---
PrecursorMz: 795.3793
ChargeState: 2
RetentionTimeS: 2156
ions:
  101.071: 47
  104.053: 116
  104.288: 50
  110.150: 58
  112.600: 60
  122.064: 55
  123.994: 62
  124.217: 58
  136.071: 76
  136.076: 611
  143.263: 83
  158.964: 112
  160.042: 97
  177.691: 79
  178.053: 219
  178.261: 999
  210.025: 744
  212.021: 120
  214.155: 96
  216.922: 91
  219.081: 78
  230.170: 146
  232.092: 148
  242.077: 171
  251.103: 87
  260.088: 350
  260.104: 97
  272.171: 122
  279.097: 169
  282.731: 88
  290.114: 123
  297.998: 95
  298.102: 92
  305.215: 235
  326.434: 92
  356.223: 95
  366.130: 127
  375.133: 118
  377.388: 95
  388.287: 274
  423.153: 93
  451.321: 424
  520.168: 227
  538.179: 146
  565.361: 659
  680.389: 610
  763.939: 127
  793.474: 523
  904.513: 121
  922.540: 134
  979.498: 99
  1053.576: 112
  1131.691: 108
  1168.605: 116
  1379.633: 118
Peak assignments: 101.071: imm. Q; 104.053: imm. M; 136.076: imm. Y; 232.092: a3; 242.077: b3-H2O; 251.103: internal SY; 260.088: b3; 260.104: internal MQ; 279.097: internal YD; 305.215: cleaved tag; 366.130: internal SYD; 375.133: internal DMQ; 423.153: b4; 451.321: y1; 520.168: b5-H2O; 538.179: b5; 565.361: y2; 680.389: y3; 793.474: y4; 904.513: y5-NH3
Plausible peptides:
1. DGSYDMQIDNK[TMTpro] (confidence 99%)
Calculated mass: 1588.7364 Da
Precursor error: +4.8 ppm
Cleavages seen: 7 of 10
Source protein: Methylcrotonoyl-CoA carboxylase subunit alpha, mitochondrial (Mccc1, Q99MR8)
Position in protein: 567-577
Taxon: Mus musculus
Order not fixed by the main ion series: D1-S3, M6-Q7

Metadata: The sample was obtained from Mus musculus. Recorded for this sample: material: heart. Enzymatic digestion was performed using trypsin. The instrument was Orbitrap Fusion Lumos, and the fragmentation method was HCD.